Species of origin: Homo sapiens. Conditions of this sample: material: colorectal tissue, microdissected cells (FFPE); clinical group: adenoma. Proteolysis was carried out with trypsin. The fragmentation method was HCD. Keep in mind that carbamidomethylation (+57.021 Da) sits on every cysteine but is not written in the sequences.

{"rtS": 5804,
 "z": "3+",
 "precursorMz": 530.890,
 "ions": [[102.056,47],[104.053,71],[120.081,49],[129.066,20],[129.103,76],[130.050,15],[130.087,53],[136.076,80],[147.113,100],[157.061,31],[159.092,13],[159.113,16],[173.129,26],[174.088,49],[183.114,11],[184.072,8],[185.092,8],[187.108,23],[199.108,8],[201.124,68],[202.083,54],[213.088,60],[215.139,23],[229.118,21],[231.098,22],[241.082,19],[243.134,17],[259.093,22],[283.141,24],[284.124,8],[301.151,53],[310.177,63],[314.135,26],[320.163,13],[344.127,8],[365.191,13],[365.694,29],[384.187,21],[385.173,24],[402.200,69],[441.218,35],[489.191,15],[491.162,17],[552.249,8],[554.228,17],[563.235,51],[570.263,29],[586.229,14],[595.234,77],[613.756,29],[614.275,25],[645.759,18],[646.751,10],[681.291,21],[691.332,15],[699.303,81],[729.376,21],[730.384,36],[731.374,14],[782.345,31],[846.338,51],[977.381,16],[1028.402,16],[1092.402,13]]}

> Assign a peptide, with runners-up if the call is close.
#1 NSVTPDMM(+15.99)EEMYK, 0.98

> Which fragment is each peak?
imm. E 102.06; imm. M 104.05; y1-H2O 129.10; y1-NH3 130.09; imm. Y 136.08; y1 147.11; internal SV-CO 159.11; internal VT-CO 173.13; a2 174.09; internal VT-H2O 183.11; b2-H2O 184.07; internal PD-CO 185.09; internal SV 187.11; internal TP 199.11; internal VT 201.12; b2 202.08; internal PD 213.09; internal EE-CO 231.10; internal EE-H2O 241.08; internal EE 259.09; b3-H2O 283.14; b3-NH3 284.12; b3 301.15; y2 310.18; internal TPD 314.14; internal PDM 344.13; b4-H2O 384.19; b4-NH3 385.17; b4 402.20; y3 441.22; y7²⁺ 489.19; internal PDMM(+15.99) 491.16; y4-H2O 552.25; y9-CH4SO²⁺ 563.24; y4 570.26; y9-H2O²⁺ 586.23; y9²⁺ 595.23; y10-CH4SO²⁺ 613.76; b6 614.28; y10²⁺ 645.76; y5-H2O 681.29; y5 699.30; y6-CH4SO 782.35; y6 846.34; y7 977.38; y8-CH4SO 1028.40; y8 1092.40

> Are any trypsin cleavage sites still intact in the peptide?
No missed cleavages.

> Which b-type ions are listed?
b2, b3, b4 and b6.